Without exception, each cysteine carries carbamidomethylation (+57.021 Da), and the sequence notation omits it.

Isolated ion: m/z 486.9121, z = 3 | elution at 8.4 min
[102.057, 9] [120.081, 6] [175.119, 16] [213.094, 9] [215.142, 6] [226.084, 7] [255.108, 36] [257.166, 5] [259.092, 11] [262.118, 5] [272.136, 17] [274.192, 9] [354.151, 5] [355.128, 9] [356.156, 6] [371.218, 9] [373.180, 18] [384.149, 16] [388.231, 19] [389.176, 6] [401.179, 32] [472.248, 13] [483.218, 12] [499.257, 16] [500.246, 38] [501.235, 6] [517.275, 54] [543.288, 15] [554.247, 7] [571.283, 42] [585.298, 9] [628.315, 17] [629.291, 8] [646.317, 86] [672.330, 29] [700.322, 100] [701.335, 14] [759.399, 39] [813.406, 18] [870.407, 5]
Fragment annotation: 102.06 = imm(E), 175.12 = y1, 255.11 = b2-NH3, 259.09 = int(EE), 272.14 = b2, 274.19 = y2, 373.18 = a3, 384.15 = b3-NH3, 388.23 = y3, 401.18 = b3, 472.25 = a4, 483.22 = b4-NH3, 499.26 = y4-H2O, 500.25 = b4, 517.28 = y4, 543.29 = a5, 571.28 = b5, 585.30 = y10-H2O++, 628.32 = y5-H2O, 629.29 = y5-NH3, 646.32 = y5, 672.33 = a6, 700.32 = b6, 759.40 = y6, 813.41 = b7
Shortlist:
- DREVAELEENVR, 0.99
Chemical formula: C59H99N19O24 | Monoisotopic mass: 1457.7110 Da | Mass error: +2.4 ppm | Intensity explained: 86% | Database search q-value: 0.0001 | Residues the ladder does not order: D1-R2

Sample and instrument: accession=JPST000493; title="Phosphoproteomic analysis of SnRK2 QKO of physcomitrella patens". Experimental condition: organism: Physcomitrella patens. Digestion of the proteins employed trypsin. Source instrument: TripleTOF 5600.